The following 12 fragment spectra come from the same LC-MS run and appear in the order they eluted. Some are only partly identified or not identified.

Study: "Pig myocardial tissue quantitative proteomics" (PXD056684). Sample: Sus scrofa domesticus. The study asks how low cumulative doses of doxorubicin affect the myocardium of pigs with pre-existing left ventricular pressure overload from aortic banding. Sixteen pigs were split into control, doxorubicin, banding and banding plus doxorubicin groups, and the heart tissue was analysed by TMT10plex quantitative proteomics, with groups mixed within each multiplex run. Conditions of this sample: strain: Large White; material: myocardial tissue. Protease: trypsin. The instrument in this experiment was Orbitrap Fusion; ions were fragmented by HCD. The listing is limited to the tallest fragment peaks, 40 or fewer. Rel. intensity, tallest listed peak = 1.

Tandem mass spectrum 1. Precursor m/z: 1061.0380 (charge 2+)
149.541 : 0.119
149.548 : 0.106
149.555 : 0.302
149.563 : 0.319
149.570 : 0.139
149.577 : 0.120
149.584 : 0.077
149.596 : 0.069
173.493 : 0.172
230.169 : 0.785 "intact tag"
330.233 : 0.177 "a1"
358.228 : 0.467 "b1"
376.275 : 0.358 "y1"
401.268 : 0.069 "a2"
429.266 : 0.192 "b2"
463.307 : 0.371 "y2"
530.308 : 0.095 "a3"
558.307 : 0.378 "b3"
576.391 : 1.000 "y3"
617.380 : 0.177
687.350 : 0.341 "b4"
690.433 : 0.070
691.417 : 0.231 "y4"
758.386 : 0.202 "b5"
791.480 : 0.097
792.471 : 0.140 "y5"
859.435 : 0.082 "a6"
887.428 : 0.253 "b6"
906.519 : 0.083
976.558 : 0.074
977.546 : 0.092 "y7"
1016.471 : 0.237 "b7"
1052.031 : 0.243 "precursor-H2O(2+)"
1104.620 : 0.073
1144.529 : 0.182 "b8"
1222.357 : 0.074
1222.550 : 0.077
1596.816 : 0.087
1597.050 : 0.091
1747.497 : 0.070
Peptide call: (+229.16)-QAEEAEEQANTN(+0.98)LSK(+229.16), moderate; alternatively (+229.16)-QAEEAEEQAN(+0.98)TNLSK(+229.16), very low
The peaks do not settle the modification site.

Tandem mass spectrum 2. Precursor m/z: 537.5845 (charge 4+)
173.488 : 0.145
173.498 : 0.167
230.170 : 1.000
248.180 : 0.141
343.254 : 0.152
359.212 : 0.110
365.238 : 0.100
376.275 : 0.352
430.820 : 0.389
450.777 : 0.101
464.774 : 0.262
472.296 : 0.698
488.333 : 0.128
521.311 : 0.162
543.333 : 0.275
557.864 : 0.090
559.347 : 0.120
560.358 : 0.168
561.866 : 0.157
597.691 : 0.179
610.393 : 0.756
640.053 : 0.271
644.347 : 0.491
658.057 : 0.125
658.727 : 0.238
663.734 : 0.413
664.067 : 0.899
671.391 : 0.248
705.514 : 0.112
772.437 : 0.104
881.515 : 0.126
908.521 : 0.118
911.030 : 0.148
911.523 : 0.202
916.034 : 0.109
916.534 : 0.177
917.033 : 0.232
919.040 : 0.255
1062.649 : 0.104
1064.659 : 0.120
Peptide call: unidentified

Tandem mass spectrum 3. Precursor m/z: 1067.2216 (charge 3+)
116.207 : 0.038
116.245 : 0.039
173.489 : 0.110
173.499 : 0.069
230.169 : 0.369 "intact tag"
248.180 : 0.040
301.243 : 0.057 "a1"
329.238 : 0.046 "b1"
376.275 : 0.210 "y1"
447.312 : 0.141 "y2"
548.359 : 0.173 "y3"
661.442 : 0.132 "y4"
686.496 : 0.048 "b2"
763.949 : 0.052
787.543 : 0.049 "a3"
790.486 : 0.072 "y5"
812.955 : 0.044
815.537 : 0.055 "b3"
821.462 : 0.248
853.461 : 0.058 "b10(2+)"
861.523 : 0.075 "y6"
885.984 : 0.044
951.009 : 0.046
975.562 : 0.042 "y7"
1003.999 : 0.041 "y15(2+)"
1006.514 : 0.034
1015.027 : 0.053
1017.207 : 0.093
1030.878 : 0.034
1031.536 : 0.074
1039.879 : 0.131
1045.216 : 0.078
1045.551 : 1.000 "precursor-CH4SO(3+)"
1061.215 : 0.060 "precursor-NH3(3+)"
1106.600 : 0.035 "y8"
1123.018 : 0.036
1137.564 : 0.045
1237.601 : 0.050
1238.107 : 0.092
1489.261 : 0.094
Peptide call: (+229.16)-VK(+229.16)EM(+15.99)TERLEDEEEMNAELTAK(+229.16) picked at isotope +1, very high

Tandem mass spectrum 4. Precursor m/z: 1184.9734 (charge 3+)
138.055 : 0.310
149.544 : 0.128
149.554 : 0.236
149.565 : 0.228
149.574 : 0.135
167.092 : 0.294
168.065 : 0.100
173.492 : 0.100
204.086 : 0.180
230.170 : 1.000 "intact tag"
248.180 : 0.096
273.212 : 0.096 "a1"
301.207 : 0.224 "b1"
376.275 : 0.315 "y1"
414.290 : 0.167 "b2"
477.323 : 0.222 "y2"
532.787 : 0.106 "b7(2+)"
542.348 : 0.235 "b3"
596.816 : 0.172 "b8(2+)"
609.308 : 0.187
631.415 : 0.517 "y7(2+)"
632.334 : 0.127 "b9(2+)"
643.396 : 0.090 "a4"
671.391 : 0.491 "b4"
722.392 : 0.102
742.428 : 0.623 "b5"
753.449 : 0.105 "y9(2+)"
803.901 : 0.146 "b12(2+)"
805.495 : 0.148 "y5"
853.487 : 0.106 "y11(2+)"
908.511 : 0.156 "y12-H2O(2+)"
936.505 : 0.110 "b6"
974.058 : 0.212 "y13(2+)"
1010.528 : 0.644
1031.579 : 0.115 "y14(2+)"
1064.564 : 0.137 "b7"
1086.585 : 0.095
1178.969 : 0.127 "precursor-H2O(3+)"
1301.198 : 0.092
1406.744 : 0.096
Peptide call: (+229.16)-ALQEAH(+57.02)QQALDDLQAEEDK(+229.16)VNTLTK(+229.16), high

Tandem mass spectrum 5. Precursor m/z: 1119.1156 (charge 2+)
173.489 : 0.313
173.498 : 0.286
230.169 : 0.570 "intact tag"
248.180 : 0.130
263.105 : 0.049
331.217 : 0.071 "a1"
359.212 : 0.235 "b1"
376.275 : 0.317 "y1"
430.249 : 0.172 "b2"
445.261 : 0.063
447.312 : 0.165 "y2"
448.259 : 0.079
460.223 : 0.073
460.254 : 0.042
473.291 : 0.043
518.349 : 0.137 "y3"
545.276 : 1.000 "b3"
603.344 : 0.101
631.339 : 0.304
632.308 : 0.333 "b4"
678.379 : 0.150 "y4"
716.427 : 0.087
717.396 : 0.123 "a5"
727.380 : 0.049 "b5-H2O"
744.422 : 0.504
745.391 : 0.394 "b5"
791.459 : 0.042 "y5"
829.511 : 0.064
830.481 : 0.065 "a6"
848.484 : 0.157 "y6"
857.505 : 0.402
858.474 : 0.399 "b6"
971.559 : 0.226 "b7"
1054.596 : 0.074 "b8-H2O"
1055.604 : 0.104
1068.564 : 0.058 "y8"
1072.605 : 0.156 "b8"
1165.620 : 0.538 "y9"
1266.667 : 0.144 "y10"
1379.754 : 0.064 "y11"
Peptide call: (+229.16)-EAN(+0.98)SIIITPGYGLC(+57.02)AAK(+229.16), very high

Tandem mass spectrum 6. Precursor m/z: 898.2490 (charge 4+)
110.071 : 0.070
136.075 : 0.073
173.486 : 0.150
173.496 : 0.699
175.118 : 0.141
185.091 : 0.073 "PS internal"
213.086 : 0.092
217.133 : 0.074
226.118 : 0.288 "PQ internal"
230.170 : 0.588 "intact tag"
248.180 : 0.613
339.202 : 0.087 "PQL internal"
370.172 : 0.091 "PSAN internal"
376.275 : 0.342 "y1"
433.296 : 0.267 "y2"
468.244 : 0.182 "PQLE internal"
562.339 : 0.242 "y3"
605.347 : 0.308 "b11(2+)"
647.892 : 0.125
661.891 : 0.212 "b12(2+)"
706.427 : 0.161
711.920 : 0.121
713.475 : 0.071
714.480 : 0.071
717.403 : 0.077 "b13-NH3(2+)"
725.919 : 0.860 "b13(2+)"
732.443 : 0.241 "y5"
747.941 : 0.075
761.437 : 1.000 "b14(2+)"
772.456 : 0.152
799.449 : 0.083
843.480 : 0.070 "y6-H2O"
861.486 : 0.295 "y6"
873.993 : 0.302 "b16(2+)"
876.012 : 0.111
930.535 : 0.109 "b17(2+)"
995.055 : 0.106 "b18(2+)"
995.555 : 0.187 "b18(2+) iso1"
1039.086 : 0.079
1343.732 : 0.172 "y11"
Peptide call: (+229.16)-GGRPGLTIGGNIQAPQLEVSAPSANIEGLEGK(+229.16) picked at isotope +1, high

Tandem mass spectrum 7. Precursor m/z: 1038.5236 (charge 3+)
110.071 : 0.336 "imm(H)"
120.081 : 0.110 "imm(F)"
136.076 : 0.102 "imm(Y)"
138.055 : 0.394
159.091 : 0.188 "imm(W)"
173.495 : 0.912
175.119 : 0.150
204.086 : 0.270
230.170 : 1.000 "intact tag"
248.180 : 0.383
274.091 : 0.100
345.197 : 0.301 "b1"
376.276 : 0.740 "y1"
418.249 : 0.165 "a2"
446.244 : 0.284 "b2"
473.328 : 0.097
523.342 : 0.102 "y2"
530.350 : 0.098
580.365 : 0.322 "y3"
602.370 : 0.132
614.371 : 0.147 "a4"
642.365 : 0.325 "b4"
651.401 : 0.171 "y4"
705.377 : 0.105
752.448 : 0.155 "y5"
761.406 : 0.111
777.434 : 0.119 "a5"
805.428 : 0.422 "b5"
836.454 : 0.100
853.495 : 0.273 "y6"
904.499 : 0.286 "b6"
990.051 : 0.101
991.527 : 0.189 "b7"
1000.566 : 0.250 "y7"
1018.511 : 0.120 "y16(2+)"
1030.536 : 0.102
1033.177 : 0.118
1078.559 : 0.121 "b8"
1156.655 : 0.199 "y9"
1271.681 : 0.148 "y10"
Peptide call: (+229.16)-DTPVYVSSPTWENHN(+0.98)GVFTTAGFK(+229.16), very high

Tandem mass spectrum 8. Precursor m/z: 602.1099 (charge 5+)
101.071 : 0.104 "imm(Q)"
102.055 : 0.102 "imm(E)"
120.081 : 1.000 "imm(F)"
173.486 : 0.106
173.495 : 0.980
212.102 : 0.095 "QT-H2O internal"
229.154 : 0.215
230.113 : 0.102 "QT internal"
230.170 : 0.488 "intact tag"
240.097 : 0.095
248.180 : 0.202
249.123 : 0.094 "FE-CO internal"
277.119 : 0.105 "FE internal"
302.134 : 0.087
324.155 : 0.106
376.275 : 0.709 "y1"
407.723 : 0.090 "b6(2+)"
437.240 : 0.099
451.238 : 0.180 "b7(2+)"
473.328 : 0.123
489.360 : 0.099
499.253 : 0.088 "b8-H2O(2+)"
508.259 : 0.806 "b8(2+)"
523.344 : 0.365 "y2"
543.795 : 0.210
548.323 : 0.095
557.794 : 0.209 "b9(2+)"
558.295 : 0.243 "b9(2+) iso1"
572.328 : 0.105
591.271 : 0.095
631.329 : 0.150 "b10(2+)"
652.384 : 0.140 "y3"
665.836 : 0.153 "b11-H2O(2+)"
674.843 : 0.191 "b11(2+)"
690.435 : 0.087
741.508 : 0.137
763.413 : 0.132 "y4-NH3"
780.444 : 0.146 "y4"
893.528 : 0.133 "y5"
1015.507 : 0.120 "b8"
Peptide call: (+229.16)-RADGANSNVFSMFEQTQIQEFK(+229.16) picked at isotope +1, very high

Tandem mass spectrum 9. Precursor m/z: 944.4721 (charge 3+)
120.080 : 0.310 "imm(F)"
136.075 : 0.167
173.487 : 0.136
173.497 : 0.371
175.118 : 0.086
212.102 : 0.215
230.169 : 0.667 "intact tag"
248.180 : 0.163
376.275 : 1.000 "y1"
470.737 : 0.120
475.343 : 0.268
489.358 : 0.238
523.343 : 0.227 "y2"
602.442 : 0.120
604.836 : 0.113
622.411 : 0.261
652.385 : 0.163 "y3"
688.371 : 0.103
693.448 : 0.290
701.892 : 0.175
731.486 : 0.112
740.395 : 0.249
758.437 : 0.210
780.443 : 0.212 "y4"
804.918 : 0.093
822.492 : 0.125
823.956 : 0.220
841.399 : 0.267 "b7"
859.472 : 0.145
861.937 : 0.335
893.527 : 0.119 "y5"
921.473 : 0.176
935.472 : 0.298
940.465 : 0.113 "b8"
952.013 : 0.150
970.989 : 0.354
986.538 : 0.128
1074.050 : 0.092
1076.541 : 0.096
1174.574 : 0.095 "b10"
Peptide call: (+229.16)-AD(-18.01)GANSNVFSMFEQTQIQEFK(+229.16), very low; alternatively (+229.16)-ADGANS(-18.01)NVFSMFEQTQIQEFK(+229.16), very low
The peaks do not settle the modification site.

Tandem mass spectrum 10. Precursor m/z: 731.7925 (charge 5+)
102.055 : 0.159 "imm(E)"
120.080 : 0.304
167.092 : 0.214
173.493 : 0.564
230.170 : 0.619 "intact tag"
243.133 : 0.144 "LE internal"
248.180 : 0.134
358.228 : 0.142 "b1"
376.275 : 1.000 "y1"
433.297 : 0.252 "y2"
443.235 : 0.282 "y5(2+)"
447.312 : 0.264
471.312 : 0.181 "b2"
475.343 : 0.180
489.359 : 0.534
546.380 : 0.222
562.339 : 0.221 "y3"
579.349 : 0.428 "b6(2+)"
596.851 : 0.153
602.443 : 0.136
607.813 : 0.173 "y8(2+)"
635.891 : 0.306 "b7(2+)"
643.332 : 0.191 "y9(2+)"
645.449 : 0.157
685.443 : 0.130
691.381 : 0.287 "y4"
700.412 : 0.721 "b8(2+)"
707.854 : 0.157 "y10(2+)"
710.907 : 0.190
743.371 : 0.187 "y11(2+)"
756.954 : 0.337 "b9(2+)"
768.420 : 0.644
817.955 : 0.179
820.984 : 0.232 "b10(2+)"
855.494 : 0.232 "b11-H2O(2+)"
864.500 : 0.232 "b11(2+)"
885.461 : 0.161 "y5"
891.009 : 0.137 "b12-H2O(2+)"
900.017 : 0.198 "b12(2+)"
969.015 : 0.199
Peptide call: (+229.16)-QLEAEK(+229.16)LELQSALEEAEASLEH(+57.02)EEGK(+229.16), high

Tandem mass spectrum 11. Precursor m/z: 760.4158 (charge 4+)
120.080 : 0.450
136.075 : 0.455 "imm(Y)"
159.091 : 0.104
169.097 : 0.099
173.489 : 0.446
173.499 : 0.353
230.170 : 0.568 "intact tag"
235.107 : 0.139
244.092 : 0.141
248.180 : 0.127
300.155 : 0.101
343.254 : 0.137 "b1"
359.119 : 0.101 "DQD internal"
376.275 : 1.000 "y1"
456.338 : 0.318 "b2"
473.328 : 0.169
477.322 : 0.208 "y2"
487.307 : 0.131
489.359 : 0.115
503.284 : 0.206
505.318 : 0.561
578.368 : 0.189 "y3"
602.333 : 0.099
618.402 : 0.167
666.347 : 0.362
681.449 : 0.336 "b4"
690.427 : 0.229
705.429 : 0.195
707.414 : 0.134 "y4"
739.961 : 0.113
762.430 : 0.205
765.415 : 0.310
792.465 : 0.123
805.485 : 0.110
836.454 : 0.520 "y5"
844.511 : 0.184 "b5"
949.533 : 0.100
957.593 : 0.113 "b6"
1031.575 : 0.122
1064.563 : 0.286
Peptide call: (+229.16)-LLPQYLDQDLYAVIN(+0.98)GGVEETTK(+229.16), low; alternatively (+229.16)-LLPQYLDQDLYAVINGGVEETTK(+229.16) picked at isotope +1, very low
Deamidation and a 13C precursor both add about 1 Da.

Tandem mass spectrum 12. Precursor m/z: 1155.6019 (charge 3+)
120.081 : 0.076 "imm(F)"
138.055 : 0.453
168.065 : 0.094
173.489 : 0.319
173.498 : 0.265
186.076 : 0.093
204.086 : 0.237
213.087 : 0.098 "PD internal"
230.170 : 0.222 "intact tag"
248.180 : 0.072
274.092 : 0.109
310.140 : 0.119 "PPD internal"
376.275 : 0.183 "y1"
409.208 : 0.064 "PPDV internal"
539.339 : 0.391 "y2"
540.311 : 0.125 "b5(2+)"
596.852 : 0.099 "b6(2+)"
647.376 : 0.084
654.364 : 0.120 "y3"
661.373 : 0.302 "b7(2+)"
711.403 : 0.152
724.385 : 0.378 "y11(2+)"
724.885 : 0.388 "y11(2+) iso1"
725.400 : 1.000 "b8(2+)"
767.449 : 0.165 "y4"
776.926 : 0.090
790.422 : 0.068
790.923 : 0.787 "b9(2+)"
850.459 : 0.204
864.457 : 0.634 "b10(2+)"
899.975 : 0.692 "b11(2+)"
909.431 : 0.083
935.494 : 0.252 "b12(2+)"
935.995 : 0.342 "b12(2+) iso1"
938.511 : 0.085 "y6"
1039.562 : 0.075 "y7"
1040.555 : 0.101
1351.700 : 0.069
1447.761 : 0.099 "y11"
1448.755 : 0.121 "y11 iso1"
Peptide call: (+229.16)-FSK(+229.16)EEIEQMFAAFPPDVTGNLDYK(+229.16) picked at isotope +1, very low; alternatively (+229.16)-FSK(+229.16)EEIEQMFAAFPPDVTGN(+0.98)LDYK(+229.16), very low
Deamidation and a 13C precursor both add about 1 Da.